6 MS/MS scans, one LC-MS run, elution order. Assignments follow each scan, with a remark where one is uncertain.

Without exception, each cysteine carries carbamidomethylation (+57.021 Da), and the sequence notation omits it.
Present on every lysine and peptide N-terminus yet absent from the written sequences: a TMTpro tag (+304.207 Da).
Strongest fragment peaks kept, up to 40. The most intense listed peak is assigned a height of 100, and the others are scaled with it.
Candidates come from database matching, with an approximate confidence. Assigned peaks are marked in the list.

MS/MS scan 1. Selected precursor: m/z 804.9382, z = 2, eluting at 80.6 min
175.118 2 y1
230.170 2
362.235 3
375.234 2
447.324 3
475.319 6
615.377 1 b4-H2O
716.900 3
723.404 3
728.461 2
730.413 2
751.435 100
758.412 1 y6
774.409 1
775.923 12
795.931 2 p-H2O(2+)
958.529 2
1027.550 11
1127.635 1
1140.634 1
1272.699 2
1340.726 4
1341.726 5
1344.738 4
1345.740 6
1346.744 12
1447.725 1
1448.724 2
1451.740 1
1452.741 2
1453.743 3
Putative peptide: SLGAW[+31.9898]NLENLR (0.40) or LGRDAEGTELSR picked at isotope +1 (0.05) or other (0.55)
Another sequence also explains some of the peaks.

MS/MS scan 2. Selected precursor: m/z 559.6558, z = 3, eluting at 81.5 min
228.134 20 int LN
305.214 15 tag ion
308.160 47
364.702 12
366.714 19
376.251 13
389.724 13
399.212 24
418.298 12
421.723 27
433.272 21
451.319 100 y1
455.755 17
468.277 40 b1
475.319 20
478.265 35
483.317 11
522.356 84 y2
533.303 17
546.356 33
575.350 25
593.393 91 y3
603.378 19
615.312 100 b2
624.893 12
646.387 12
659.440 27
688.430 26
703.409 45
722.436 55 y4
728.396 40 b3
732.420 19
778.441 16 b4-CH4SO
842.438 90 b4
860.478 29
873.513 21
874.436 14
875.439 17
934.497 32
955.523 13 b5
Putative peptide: YM[+15.9949]LNIEAAK (0.99)
Calculated mass: 1675.9464 Da
Explained intensity: 52%
Backbone bonds with an ion: 8 of 8
Species: Homo sapiens

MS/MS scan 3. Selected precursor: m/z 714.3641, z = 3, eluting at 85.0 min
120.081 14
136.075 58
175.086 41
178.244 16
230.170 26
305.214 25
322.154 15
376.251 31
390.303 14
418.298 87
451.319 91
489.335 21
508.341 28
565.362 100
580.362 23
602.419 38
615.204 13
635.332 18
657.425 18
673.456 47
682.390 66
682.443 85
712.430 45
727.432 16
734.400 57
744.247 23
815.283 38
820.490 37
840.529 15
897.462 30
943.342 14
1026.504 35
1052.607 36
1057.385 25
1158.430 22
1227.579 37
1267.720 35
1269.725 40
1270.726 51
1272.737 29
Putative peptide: unknown

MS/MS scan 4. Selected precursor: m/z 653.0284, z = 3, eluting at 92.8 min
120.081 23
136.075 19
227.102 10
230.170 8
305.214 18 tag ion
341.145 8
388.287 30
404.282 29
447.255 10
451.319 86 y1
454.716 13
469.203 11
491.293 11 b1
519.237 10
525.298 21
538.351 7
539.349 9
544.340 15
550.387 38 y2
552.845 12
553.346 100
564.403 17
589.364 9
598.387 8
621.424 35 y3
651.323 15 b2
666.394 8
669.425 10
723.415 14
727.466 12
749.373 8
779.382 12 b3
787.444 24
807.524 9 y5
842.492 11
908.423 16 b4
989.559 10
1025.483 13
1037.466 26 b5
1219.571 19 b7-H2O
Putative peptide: WCQEELSVAVK (0.99)
Calculated mass: 1956.0636 Da
Explained intensity: 37%
Backbone bonds with an ion: 9 of 10
Species: Homo sapiens

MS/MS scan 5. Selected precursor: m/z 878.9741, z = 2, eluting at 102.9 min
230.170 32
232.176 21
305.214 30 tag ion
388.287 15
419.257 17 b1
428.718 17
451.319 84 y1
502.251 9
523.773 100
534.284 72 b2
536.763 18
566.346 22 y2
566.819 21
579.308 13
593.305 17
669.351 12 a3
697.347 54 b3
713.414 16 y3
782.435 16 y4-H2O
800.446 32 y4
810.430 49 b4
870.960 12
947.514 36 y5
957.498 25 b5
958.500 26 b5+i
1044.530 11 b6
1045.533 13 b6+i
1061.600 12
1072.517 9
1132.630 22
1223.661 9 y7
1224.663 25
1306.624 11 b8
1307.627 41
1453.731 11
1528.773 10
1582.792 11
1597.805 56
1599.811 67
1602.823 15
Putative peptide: NDYIFSFDK (0.99)
Calculated mass: 1755.9329 Da
Explained intensity: 49%
Backbone bonds with an ion: 8 of 8
Species: Homo sapiens

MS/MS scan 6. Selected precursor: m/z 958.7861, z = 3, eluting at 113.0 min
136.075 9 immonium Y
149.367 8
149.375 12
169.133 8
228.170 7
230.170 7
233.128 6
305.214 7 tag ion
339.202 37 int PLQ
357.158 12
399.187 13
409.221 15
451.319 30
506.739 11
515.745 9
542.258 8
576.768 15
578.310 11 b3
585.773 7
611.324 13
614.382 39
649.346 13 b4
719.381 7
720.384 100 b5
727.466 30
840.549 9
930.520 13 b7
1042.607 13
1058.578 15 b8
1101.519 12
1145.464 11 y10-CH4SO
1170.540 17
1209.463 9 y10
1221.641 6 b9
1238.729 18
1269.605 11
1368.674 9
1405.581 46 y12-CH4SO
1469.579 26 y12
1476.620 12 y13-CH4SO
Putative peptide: ASDAAPLQYLAPYSGCSM[+15.9949]GEYFR (0.90)
Calculated mass: 2873.3325 Da
Explained intensity: 48%
Backbone bonds with an ion: 8 of 22
Species: Homo sapiens

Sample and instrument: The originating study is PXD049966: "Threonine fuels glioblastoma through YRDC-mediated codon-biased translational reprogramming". Sample: Homo sapiens. The sample: strain: GSC456; material: glioblastoma stem cells; health: glioblastoma; fraction: 04. The protease here was trypsin. Spectra were recorded on Orbitrap Fusion Lumos using HCD fragmentation.